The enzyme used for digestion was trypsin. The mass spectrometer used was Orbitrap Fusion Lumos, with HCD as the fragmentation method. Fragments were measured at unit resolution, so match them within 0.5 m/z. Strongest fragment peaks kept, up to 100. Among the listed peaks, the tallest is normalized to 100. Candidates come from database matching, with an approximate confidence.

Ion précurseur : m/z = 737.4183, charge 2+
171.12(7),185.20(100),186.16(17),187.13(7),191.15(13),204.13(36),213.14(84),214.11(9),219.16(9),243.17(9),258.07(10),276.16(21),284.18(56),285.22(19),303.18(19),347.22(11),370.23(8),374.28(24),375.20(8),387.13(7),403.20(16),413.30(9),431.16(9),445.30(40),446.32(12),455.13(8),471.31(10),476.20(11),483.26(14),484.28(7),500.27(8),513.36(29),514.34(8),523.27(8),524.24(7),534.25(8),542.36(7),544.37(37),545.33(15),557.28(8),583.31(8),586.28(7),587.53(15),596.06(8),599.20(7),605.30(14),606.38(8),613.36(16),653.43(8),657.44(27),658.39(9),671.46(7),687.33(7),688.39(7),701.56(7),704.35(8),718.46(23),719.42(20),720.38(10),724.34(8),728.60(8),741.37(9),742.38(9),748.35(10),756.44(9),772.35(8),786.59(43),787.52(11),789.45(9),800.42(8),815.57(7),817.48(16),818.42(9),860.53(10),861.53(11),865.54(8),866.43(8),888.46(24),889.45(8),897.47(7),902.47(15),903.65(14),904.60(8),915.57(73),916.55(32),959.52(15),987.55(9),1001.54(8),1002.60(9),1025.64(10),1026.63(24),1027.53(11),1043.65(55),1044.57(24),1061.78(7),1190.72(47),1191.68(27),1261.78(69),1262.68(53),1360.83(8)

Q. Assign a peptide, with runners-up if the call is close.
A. IVAFQEEIVAAVGK
How sure: 99%

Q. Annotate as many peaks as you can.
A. 185.20 a2; 213.14 b2; 915.57 y9; 1261.78 y12; 284.18 b3; 1043.65 y10; 1262.68 y12 M+1; 1190.72 y11; 786.59 y8; 445.30 y5; 544.37 y6; 204.13 y2; 916.55 y9 M+1; 1191.68 y11 M+1; 657.44 y7; 374.28 y4; 1044.57 y10 M+1; 303.18 y3; 817.48 b7; 403.20 a4; 545.33 y6 M+1; 902.47 a8; 446.32 y5 M+1; 787.52 y8 M+1; 658.39 y7 M+1; 818.42 b7 M+1; 413.30 b4-H2O; 789.45 a7; 431.16 b4; 596.06 y11^2+; 375.20 y4 M+1; 800.42 b7-NH3; 1001.54 a9; 1360.83 y13; 728.60 p-H2O^2+; 897.47 y9-H2O; 542.36 b5-NH3; 671.46 b6-NH3; 688.39 b6

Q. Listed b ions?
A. b2, b3, b4, b6 and b7.

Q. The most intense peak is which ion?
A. m/z 185.20 is assigned as a2, that is, the first 2 residues (IV), charge 1+, minus CO.

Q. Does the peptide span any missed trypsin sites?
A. No missed sites.

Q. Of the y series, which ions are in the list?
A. y2, y3, y4, y5, y6, y7, y8, y9, y10, y11, y12 and y13.